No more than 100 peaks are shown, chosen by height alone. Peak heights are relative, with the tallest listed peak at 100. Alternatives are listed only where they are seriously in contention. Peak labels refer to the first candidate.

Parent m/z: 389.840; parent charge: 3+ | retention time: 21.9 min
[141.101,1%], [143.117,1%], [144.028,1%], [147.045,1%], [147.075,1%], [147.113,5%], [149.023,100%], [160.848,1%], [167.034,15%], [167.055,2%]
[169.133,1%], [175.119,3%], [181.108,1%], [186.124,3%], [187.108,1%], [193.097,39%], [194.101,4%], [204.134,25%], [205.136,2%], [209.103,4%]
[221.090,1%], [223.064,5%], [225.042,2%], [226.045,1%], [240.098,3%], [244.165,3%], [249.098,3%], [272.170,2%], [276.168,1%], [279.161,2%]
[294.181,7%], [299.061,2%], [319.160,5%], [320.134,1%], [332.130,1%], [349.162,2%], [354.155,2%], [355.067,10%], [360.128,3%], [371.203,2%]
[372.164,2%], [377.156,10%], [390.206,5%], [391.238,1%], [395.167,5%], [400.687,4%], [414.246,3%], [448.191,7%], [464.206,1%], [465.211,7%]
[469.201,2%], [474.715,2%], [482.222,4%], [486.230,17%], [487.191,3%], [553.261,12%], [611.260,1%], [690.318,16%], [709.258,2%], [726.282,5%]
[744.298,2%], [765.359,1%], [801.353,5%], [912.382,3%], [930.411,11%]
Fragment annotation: y(1) +K 147.113, y(2) +G 204.134, y(3) +D 319.160, y(4) +Y 482.222, y(5) +A 553.261, y(6) +H 690.318, b(2) +GY 221.090, y(2)-H2O 186.124, y(2)-NH3 187.108, y(7)-NH3 801.353, y(7)-H2O++ 400.687, y(8)-H2O++ 465.211, a(2) 193.097, internal-HAY 372.164, internal-EQH-H2O 377.156, internal-EQH 395.167, internal-HAYD 487.191, a(2) 13C 194.101, y(2) 13C 205.136
ID: GYEQHAYDGK (confident, 99%)
Modified residues: none; Theoretical neutral mass: 1166.4993 Da; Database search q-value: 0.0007; Protein: Putative HLA class I histocompatibility antigen, alpha chain H (HLA-H, P01893); Position in protein: 136-145; Species: Homo sapiens; Order not fixed by the main ion series: G1-Y2, E3-Q4

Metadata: The analysed material came from Homo sapiens. Conditions of this sample: material: kidney allograft glomeruli (laser-microdissected, FFPE). Digest: trypsin. Measured on Q Exactive.